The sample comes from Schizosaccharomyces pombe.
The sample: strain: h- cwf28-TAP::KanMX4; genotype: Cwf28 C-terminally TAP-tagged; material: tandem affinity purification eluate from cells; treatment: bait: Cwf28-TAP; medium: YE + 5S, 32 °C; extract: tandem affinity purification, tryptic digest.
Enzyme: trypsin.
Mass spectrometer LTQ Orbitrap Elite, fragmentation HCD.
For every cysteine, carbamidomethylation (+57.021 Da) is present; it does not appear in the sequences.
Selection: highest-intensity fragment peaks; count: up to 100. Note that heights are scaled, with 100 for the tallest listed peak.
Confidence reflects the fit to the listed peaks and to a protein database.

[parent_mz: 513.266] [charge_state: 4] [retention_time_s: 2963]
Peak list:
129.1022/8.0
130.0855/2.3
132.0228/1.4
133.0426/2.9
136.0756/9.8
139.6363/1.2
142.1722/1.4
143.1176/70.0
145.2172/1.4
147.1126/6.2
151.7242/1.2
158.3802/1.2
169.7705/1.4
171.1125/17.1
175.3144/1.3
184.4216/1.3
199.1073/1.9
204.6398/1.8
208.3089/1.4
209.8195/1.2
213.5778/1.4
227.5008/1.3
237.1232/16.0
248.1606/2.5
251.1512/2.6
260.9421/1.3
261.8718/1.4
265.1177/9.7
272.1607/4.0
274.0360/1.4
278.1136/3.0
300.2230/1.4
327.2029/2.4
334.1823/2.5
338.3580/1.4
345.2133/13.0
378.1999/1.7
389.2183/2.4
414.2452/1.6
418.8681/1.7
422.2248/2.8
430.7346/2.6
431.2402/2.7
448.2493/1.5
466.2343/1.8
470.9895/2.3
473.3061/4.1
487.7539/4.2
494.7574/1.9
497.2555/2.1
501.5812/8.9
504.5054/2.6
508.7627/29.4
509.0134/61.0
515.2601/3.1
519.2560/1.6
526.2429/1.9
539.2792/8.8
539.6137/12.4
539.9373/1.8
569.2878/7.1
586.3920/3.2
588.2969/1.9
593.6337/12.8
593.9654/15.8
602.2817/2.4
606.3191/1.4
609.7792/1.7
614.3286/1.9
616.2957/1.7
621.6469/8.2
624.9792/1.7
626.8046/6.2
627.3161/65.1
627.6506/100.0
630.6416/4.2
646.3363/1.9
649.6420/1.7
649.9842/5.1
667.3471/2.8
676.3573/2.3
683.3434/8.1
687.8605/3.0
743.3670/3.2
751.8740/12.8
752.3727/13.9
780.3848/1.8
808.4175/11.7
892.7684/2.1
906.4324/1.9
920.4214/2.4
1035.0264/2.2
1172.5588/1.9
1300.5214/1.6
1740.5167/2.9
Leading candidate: GLTYLHLDYNCNLKPTK [0.99]
Mods: only the fixed ones
Chemical formula: C92H144N24O27S
Explained intensity: 85%
Bond coverage: 14 of 16
Protein: Pre-mRNA-splicing factor spp42 (spp42, O14187)
Position in protein: 535-551
Neutral mass: 2049.035 Da
Fragment matches:
y1-H2O	129.1022
y1-NH3	130.0855
C(cam) immonium	133.0426
Y immonium	136.0756
a2	143.1176
y1	147.1126
b2	171.1125
internal PT	199.1073
internal TY-CO	237.1232
y2	248.1606
internal LH	251.1512
internal TY	265.1177
b3	272.1607
internal YN	278.1136
y3-H2O	327.2029
b6-H2O 2+	334.1823
y3	345.2133
internal LTY	378.1999
y7-NH3 2+	422.2248
y7 2+	430.7346
y7 2+ 13C	431.2402
y4	473.3061
y8 2+	487.7539
y12 3+	501.5812
precursor-H2O 4+	508.7627
precursor-NH3 4+	509.0134
internal TYLH	515.2601
y13 3+	539.2792
y13 3+ 13C	539.6137
y9 2+	569.2878
y5	586.3920
y14 3+	593.6337
y14 3+ 13C	593.9654
y10 2+	626.8046
y15 3+	627.3161
y15 3+ 13C	627.6506
b6-H2O	667.3471
y11 2+	683.3434
y12-NH3 2+	743.3670
y12 2+	751.8740
y12 2+ 13C	752.3727
y13 2+	808.4175
b10-H2O	1172.5588